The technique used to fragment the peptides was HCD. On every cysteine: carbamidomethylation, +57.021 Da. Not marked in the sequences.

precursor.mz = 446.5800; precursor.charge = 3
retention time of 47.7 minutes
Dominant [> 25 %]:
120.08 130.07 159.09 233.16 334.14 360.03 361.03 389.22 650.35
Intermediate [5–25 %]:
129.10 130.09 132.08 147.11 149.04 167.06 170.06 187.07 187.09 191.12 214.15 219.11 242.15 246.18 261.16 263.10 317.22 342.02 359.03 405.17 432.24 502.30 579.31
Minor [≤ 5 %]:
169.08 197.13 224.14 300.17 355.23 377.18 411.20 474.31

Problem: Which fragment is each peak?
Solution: 147.11 y(1)+ +K, 246.18 y(2)+ +V, 317.22 y(3)+ +A, 432.24 y(4)+ +D, 579.31 y(5)+ +F, 650.35 y(6)+ +A, 261.16 b(2)+ +FI, 389.22 b(3)+ +Q, 502.30 b(4)+ +L, 129.10 y(1)-H2O+, 130.09 y(1)-NH3+, 233.16 a(2)+, 474.31 a(4)+, 187.07 internal DA, 191.12 internal AF-CO, 214.15 internal IQ-CO, 219.11 internal AF, 242.15 internal IQ, 263.10 internal FD, 300.17 internal LW, 334.14 internal AFD, 355.23 internal IQL, 120.08 immonium F, 159.09 immonium W

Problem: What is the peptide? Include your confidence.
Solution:
1) FIQLWAFDAVK, probability 99%

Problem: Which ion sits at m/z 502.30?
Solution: Ion b(4)+ is the peak at m/z 502.30: the first 4 residues (FIQL), charge 1+.